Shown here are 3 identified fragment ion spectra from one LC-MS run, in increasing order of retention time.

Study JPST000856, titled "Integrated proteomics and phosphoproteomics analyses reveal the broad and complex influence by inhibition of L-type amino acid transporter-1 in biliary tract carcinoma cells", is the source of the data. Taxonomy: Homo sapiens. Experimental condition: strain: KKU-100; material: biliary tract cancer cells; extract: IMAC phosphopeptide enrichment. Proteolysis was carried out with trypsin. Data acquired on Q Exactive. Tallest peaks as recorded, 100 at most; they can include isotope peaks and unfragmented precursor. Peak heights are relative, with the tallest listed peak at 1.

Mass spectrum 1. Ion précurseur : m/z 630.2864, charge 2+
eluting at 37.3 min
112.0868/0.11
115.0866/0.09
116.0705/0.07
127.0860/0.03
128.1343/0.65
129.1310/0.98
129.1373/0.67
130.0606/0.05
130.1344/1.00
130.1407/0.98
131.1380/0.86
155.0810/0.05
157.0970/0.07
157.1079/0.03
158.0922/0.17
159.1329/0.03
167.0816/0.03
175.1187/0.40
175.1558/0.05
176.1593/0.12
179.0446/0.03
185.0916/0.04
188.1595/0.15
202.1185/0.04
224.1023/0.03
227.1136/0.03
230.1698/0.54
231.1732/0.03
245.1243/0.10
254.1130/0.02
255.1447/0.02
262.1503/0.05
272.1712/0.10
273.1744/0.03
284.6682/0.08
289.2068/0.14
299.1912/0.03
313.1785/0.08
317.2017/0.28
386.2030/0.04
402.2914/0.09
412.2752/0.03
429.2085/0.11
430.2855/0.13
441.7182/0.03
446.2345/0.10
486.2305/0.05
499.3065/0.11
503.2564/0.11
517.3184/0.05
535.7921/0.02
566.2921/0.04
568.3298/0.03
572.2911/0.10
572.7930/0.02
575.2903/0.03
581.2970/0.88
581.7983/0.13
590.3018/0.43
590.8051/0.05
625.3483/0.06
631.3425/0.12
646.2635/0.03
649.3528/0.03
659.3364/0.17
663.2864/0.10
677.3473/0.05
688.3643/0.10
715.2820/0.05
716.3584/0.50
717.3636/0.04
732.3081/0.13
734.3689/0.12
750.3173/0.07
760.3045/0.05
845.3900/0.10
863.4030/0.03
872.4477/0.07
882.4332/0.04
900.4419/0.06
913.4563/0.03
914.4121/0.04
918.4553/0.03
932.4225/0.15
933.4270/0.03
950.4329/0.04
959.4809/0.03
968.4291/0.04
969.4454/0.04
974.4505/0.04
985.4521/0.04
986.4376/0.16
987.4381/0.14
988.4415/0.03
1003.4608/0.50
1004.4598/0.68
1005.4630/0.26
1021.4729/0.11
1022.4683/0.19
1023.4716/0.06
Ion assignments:
reporter	130.1344
reporter	129.1310
reporter	130.1407
p-H3PO4++	581.2970
reporter	131.1380
reporter	129.1373
reporter	128.1343
intact tag	230.1698
b5-H3PO4	716.3584
y1	175.1187
b1	317.2017
b4-H3PO4	659.3364
y1-NH3	158.0922
a1	289.2068
b2	430.2855
y7-H3PO4	732.3081
p-H3PO4++ iso1	581.7983
imm R-NH3	112.0868
y4-NH3	429.2085
b3-H3PO4	499.3065
y5	503.2564
y8-H3PO4	845.3900
y4	446.2345
y6	663.2864
y2-NH3	245.1243
a2	402.2914
int. PS-CO	157.0970
b7-H3PO4	900.4419
y5-NH3	486.2305
int. GP	155.0810
y2	262.1503
int. PS	185.0916
b5-H3PO4 iso1	717.3636
y1-H2O	157.1079
y6-NH3	646.2635
int. GP-CO	127.0860
intact tag iso1	231.1732
int. PS-H2O	167.0816
b2-H2O	412.2752
Peptide call: (tmt)-SIS(ph)C(cam)GPSSR
ID confidence: near certain, 99%

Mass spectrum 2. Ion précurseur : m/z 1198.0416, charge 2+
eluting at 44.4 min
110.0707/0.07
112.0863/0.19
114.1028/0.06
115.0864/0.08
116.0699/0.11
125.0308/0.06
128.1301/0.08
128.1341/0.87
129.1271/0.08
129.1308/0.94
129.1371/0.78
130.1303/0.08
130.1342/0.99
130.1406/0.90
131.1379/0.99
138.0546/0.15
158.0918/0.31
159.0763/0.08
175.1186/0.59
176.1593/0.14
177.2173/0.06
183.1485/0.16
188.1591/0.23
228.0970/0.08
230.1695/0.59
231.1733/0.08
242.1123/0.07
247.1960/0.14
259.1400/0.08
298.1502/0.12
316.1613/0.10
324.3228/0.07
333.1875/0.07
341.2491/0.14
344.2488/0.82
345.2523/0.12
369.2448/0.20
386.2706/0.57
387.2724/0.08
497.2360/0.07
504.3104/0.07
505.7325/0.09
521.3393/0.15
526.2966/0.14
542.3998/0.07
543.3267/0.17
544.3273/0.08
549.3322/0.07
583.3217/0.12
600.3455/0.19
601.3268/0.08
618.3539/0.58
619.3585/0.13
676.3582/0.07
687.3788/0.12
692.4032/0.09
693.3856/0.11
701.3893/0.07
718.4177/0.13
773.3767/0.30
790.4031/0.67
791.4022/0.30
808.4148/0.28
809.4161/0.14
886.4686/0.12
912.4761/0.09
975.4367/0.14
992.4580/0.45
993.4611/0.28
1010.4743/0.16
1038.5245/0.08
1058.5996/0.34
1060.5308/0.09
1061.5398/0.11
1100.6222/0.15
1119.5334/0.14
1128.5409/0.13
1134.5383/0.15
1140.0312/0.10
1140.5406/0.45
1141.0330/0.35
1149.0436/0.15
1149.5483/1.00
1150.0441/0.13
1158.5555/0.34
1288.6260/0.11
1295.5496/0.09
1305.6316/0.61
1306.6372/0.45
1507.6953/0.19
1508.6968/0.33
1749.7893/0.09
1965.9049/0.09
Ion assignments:
reporter	131.1379
reporter	130.1342
reporter	129.1308
reporter	130.1406
reporter	128.1341
reporter	129.1371
b5-H3PO4	790.4031
y14	1305.6316
y1	175.1186
intact tag	230.1695
b3-H3PO4	618.3539
b1	386.2706
y14 iso1	1306.6372
b7-H3PO4	992.4580
y16 iso1	1508.6968
y1-NH3	158.0918
b5-H3PO4 iso1	791.4022
b7-H3PO4 iso1	993.4611
y16	1507.6953
y6	600.3455
imm R-NH3	112.0863
y5	543.3267
a2	521.3393
p-H3PO4++	1149.0436
y5-NH3	526.2966
b3-H3PO4 iso1	619.3585
y7	687.3788
y9	886.4686
y6-NH3	583.3217
y11 iso1	1061.5398
y14-NH3	1288.6260
y3-NH3	316.1613
y11	1060.5308
intact tag iso1	231.1733
b1 iso1	387.2724
y2-NH3	259.1400
y5 iso1	544.3273
reporter	129.1271
reporter	128.1301
reporter	130.1303
b2	549.3322
y3	333.1875
int. SGP	242.1123
Peptide call: (tmt)-RYS(ph)GDSDSSASSAQSGPLGTR
ID confidence: very likely, 85%
Close rivals: (tmt)-RYSGDS(ph)DSSASSAQSGPLGTR - long shot, 15%
Too few site-determining ions to place the modification firmly.

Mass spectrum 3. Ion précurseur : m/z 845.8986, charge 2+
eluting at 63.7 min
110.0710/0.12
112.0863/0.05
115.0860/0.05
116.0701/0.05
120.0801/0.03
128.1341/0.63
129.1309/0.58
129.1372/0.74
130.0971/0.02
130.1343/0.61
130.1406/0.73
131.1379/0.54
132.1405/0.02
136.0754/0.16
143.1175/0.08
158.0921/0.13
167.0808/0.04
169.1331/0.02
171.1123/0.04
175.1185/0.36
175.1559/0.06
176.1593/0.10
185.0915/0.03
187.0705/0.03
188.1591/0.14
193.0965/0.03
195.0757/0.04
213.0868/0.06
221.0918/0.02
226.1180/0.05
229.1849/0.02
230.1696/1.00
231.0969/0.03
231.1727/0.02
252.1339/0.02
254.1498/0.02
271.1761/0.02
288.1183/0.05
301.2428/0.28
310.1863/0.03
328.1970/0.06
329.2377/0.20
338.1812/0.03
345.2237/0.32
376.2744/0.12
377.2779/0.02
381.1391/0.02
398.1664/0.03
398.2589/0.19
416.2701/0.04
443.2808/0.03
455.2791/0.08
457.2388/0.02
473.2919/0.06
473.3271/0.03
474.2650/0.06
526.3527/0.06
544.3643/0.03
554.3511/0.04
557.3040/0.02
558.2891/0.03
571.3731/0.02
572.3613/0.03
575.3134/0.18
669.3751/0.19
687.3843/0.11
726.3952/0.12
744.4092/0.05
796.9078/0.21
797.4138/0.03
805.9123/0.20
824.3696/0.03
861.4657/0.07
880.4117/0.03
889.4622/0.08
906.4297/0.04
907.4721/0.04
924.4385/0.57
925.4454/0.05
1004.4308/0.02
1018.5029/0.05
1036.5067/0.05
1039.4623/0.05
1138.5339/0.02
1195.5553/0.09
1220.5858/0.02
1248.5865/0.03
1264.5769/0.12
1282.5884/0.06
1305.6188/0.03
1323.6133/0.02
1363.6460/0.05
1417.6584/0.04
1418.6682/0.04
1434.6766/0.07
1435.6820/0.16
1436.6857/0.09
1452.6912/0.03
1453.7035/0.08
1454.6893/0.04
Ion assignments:
intact tag	230.1696
reporter	129.1372
reporter	130.1406
reporter	128.1341
reporter	130.1343
reporter	129.1309
y8	924.4385
reporter	131.1379
y1	175.1185
y3	345.2237
a1	301.2428
p-H3PO4++	796.9078
b1	329.2377
b2-H3PO4	398.2589
b5-H3PO4	669.3751
y5	575.3134
imm Y	136.0754
y1-NH3	158.0921
y12-H3PO4	1264.5769
b6-H3PO4	726.3952
y11	1195.5553
int. GI-CO	143.1175
b7-H3PO4	889.4622
b3-H3PO4	455.2791
y3-NH3	328.1970
int. ET-H2O	213.0868
y4	474.2650
y9	1039.4623
y8 iso1	925.4454
imm R-NH3	112.0863
int. TEG	288.1183
b8-H3PO4	1018.5029
int. GI	171.1123
b4-H3PO4	554.3511
y8-H2O	906.4297
int. ET	231.0969
int. EG	187.0705
b11-H3PO4	1305.6188
p-H3PO4++ iso1	797.4138
b10-H3PO4	1248.5865
b6	824.3696
y5-NH3	558.2891
int. GY-CO	193.0965
y5-H2O	557.3040
int. GY	221.0918
y10	1138.5339
y2-NH3	271.1761
reporter iso1	132.1405
y4-NH3	457.2388
intact tag iso1	231.1727
Peptide call: (tmt)-VS(ph)GVDGYETEGIR
ID confidence: near certain, 99%